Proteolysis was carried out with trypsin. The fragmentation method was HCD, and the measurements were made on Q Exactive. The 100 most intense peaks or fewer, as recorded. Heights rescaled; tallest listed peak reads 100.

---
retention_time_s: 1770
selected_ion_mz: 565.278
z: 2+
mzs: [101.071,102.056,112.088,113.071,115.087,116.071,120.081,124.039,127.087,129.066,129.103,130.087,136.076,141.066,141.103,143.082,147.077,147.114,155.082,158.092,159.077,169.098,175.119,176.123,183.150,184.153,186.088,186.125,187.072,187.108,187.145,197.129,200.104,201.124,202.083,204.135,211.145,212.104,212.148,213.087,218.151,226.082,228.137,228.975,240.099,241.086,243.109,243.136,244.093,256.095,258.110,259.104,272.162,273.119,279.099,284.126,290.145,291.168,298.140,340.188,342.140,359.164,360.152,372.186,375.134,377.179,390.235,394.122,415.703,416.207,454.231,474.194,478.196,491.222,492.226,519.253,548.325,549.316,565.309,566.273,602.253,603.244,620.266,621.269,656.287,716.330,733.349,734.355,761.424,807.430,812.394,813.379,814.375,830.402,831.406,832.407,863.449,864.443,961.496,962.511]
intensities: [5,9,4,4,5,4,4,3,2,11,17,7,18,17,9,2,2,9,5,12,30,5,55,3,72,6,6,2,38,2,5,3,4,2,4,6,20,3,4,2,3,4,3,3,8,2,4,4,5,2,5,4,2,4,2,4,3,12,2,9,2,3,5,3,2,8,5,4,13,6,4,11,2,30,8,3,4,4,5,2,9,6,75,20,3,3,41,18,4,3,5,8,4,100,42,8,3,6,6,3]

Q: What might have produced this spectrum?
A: GEIPIENSDR
Reliability: high

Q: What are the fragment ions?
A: 102.06 imm E, 112.09 imm R-NH3, 158.09 y_1-NH3+, 159.08 a_2+, 175.12 y_1+, 176.12 y_1+ isotope, 183.15 internal IP-CO, 184.15 internal IP-CO isotope, 187.07 b_2+, 202.08 internal NS, 211.15 internal IP, 212.15 internal IP isotope, 226.08 internal EN-H2O, 243.14 internal EI, 244.09 internal EN, 272.16 a_3+, 273.12 y_2-NH3+, 290.15 y_2+, 340.19 internal EIP, 359.16 y_3-H2O+, 360.15 y_3-NH3+, 377.18 y_3+, 415.70 y_7++, 416.21 y_7++ isotope, 454.23 internal PIEN, 474.19 y_4-NH3+, 491.22 y_4+, 492.23 y_4+ isotope, 602.25 y_5-H2O+, 603.24 y_5-NH3+, 620.27 y_5+, 621.27 y_5+ isotope, 656.29 internal PIENSD, 733.35 y_6+, 734.36 y_6+ isotope, 812.39 y_7-H2O+, 813.38 y_7-NH3+, 814.38 y_7-NH3+ isotope, 830.40 y_7+, 831.41 y_7+ isotope, 832.41 y_7+ 2nd isotope

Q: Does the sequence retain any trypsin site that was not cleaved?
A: Count: 0.

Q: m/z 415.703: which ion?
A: It is y_7++ at m/z 415.703: the last 7 residues (PIENSDR), charge 2+.

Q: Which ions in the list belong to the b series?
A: b2.

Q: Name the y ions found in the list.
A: y1, y2, y3, y4, y5, y6 and y7.